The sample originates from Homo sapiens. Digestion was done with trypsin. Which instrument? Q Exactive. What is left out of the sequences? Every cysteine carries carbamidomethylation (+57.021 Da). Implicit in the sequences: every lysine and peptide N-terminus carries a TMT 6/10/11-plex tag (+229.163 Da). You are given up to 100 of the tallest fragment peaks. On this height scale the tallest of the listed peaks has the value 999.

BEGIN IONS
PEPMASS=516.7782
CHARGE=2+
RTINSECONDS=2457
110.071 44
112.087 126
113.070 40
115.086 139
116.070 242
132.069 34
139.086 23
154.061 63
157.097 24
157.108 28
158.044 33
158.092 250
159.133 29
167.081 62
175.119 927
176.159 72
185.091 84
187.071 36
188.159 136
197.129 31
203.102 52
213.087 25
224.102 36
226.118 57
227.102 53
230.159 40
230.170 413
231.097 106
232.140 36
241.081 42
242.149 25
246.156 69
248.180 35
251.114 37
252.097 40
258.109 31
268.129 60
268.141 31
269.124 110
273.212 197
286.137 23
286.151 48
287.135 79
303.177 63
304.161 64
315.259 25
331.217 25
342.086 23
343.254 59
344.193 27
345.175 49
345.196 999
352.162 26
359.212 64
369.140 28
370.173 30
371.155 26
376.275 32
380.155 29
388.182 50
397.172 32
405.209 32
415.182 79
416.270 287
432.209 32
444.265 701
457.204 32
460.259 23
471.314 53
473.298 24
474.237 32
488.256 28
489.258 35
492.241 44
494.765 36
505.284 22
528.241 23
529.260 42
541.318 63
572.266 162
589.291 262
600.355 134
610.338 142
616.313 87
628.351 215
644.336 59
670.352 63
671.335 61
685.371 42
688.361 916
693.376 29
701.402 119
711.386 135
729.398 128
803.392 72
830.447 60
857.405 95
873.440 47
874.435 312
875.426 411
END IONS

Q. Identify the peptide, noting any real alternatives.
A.
#1 DVPSTER | almost certain

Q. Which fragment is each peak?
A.
175.119  y1
304.161  y2
405.209  y3
492.241  y4
589.291  y5
688.361  y6
345.196  b1
444.265  b2
541.318  b3
628.351  b4
729.398  b5
157.108  y1-H2O
158.092  y1-NH3
286.151  y2-H2O
287.135  y2-NH3
388.182  y3-NH3
572.266  y5-NH3
670.352  y6-H2O
671.335  y6-NH3
610.338  b4-H2O
711.386  b5-H2O
416.270  a2
600.355  a4
701.402  a5
157.097  int. PS-CO
167.081  int. PS-H2O
185.091  int. PS
197.129  int. VP
203.102  int. TE-CO
213.087  int. TE-H2O
231.097  int. TE
268.129  int. PST-H2O
286.137  int. PST
415.182  int. PSTE
112.087  R-NH3 immonium
230.170  intact tag

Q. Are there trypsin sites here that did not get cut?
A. Zero missed sites.